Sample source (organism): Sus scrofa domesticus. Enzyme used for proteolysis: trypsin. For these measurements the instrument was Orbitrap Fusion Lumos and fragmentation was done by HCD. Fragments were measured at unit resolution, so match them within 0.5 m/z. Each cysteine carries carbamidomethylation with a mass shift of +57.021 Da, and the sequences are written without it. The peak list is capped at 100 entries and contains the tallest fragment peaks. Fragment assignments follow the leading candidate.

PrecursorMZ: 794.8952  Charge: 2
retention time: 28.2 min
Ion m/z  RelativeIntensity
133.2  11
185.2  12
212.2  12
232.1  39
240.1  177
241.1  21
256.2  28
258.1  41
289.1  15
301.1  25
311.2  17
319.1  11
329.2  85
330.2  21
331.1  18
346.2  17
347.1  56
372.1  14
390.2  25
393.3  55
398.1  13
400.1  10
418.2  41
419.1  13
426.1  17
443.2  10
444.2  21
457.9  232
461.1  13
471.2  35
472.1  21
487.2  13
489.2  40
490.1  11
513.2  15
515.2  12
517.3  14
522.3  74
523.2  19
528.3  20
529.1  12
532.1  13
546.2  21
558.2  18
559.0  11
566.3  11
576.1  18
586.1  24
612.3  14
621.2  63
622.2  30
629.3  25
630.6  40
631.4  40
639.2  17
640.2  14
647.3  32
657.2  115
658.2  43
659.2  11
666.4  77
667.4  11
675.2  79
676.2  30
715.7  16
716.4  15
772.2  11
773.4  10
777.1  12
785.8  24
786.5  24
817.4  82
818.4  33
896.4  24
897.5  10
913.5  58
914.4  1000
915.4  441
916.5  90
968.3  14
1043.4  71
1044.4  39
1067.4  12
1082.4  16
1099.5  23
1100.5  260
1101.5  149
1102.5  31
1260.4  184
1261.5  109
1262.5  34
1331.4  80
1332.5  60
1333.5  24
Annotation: 914.4 y8, 915.4 y8 13C, 1100.5 y10, 457.9 y8(2+), 1260.4 y11, 240.1 b3-H2O, 1101.5 y10 13C, 657.2 b7-H2O, 1261.5 y11 13C, 329.2 b4, 817.4 y7, 675.2 b7, 666.4 y12(2+), 1043.4 y9, 621.2 y5, 658.2 b7-H2O 13C, 258.1 b3, 489.2 b5, 1044.4 y9 13C, 471.2 b5-H2O, 818.4 y7 13C, 647.3 a7, 676.2 b7 13C, 622.2 y5 13C, 256.2 y2, 301.1 a4, 1333.5 b13, 896.4 y8-H2O, 785.8 precursor-H2O(2+), 546.2 b6, 528.3 b6-H2O, 490.1 b5 13C
Top candidate: GTVACGEPPVVEHAR(+10) 0.99
Calculated mass: 1587.7703 Da | Mass error: +3.5 ppm | Explained intensity: 71% | Bond coverage: 8 of 14 | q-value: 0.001 | Precursor neutral mass: 1587.776 Da